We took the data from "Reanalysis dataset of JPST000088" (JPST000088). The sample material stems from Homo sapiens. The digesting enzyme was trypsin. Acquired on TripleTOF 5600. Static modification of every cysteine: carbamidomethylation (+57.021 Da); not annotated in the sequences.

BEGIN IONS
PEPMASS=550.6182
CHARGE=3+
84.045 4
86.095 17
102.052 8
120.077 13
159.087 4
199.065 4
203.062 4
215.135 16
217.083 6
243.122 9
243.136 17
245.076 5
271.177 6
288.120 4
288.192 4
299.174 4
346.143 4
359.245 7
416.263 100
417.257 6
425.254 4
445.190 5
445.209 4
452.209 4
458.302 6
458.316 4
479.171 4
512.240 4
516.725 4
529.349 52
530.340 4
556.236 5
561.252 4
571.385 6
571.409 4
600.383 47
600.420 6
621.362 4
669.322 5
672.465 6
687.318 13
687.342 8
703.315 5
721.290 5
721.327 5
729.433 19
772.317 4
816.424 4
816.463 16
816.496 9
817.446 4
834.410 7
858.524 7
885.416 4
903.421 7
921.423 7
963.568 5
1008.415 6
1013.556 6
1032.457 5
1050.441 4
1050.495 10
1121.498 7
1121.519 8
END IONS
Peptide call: LEISDEFSEAIGALR
Confidence: very strong
Modified residues: none
Theoretical neutral mass: 1648.8308 Da
Precursor error: +1.2 ppm
Share of listed intensity explained: 60%
Backbone bonds with an ion: 8 of 14
Protein match: EH domain-containing protein 2 (EHD2, Q9NZN4)
Location: 194-208
Measured neutral mass: 1648.833 Da
Order not shown by the fragments: L1-E2, I3-E6, A13-R15
Interpreted peaks: 359.245 -> y3 +ALR, 416.263 -> y4 +G, 529.349 -> y5 +I, 600.383 -> y6 +A, 729.433 -> y7 +E, 816.463 -> y8 +S, 243.136 -> b2 +LE, 687.318 -> b6, 921.423 -> b8 +FS, 1121.498 -> b10 +EA, 271.177 -> y2-NH3, 669.322 -> b6-H2O, 903.421 -> b8-H2O, 1032.457 -> b9-H2O, 215.135 -> a2, 217.083 -> internal-SE, 245.076 -> internal-DE, 288.120 -> internal-SEA, 84.045 -> imm. E-H2O, 86.095 -> imm. L/I